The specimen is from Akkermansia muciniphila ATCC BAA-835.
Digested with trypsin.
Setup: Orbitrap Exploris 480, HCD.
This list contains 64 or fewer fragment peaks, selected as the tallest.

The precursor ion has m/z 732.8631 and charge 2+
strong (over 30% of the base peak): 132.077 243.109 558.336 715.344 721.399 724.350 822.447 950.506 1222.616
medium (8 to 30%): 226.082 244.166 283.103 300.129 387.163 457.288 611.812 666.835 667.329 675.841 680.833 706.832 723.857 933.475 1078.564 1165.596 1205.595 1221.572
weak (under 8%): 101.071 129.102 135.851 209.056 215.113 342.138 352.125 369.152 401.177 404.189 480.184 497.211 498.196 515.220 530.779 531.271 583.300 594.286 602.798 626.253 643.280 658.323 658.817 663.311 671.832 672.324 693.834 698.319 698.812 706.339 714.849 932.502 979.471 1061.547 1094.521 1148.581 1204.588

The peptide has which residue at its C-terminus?
Lysine, written K.

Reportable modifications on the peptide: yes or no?
None.

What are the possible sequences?
NQGSQQTYTGRPK (99%)

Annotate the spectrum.
244.166,y2
457.288,y4
558.336,y5
721.399,y6
822.447,y7
950.506,y8
1078.564,y9
1165.596,y10
583.300,y10²⁺
1222.616,y11
611.812,y11²⁺
675.841,y12²⁺
243.109,b2
300.129,b3
387.163,b4
515.220,b5
643.280,b6
129.102,y1-H2O
932.502,y8-H2O
933.475,y8-NH3
1061.547,y9-NH3
530.779,y9-H2O²⁺
531.271,y9-NH3²⁺
1205.595,y11-NH3
666.835,y12-H2O²⁺
667.329,y12-NH3²⁺
226.082,b2-NH3
283.103,b3-NH3
369.152,b4-H2O
497.211,b5-H2O
498.196,b5-NH3
626.253,b6-NH3
215.113,a2
723.857,precursor-H2O²⁺
724.350,precursor-NH3²⁺
401.177,int QGSQ
101.071,imm. Q